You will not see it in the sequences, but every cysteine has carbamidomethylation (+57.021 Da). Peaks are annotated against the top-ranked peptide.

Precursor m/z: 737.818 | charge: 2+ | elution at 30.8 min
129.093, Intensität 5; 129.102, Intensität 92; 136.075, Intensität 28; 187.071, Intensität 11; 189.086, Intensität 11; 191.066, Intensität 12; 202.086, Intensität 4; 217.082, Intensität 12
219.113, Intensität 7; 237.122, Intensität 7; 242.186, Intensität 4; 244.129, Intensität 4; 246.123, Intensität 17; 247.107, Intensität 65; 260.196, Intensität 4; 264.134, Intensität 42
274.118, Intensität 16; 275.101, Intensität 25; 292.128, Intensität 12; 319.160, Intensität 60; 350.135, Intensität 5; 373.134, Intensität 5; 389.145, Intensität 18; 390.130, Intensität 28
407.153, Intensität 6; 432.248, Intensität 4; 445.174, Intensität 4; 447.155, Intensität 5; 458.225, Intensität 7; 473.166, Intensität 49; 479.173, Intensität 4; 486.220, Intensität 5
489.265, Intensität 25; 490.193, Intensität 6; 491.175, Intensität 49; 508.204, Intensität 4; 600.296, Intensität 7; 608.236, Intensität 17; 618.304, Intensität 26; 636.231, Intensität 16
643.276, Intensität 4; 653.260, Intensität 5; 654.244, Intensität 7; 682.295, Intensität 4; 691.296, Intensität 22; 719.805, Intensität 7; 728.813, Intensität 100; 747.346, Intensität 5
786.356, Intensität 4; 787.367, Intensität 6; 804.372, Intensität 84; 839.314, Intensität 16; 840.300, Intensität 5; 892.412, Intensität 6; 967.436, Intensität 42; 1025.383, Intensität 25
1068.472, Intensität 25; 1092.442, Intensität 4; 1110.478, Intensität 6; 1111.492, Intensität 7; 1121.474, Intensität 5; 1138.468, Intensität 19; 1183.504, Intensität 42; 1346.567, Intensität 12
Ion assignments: 191.066 is y2 | 319.160 is y3 | 432.248 is y4 | 489.265 is y5 | 618.304 is y6 | 747.346 is y7 | 804.372 is y8 | 967.436 is y9 | 1068.472 is y10 | 1183.504 is y11 | 1346.567 is y12 | 292.128 is b2 | 407.153 is b3 | 508.204 is b4 | 600.296 is y6-H2O | 786.356 is y8-H2O | 274.118 is b2-H2O | 275.101 is b2-NH3 | 389.145 is b3-H2O | 390.130 is b3-NH3 | 490.193 is b4-H2O | 491.175 is b4-NH3 | 653.260 is b5-H2O | 654.244 is b5-NH3 | 839.314 is b7-H2O | 840.300 is b7-NH3 | 1025.383 is b9-H2O | 1138.468 is b10-H2O | 691.296 is b12-H2O++ | 264.134 is a2 | 728.813 is precursor-H2O++ | 187.071 is internal GE | 189.086 is internal DT-CO | 217.082 is internal DT | 242.186 is internal LK | 244.129 is internal KD | 350.135 is internal YGE | 373.134 is internal GEEG | 479.173 is internal YGEE | 136.075 is immonium Y
Matches:
  QYDTYGEEGLKDG | 99%
Mods: none
From protein: DnaJ homolog subfamily B member 11 (DNAJB11, Q9UBS4)
Measured neutral mass: 1473.621 Da
Order not fixed by the main ion series: D12-G13

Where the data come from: The biological source of the sample is Homo sapiens. Tandem mass spectra were obtained by HCD.